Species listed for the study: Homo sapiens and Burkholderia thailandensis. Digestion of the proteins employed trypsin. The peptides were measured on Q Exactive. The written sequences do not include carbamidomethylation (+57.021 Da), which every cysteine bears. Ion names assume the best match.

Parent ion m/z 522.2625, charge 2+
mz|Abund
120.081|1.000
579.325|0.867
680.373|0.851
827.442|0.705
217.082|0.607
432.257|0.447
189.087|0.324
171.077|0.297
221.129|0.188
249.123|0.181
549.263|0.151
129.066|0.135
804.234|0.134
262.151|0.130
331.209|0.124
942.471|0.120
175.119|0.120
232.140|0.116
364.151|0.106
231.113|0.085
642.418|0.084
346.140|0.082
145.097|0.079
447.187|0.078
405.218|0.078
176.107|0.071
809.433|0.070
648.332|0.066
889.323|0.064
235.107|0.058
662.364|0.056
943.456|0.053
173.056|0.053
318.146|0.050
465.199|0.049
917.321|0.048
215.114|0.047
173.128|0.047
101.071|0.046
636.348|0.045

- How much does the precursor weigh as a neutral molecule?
  With 1.00728 as the proton mass, (m/z − 1.00728) × 2 = 1042.510 Da.

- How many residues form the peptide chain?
  9 residues.

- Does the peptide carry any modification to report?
  The answer is no.

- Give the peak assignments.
  120.081 = F immonium; 175.119 = y1; 189.087 = a2; 215.114 = y2-NH3; 217.082 = b2; 221.129 = int. FT-CO; 231.113 = int. FT-H2O; 232.140 = y2; 249.123 = int. FT; 331.209 = y3; 346.140 = b3-H2O; 364.151 = b3; 405.218 = y7-H2O^2; 432.257 = y4; 447.187 = b4-H2O; 465.199 = b4; 579.325 = y5; 662.364 = y6-H2O; 680.373 = y6; 809.433 = y7-H2O; 827.442 = y7; 942.471 = y8

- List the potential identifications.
  #1 TDFTFTVGR | very strong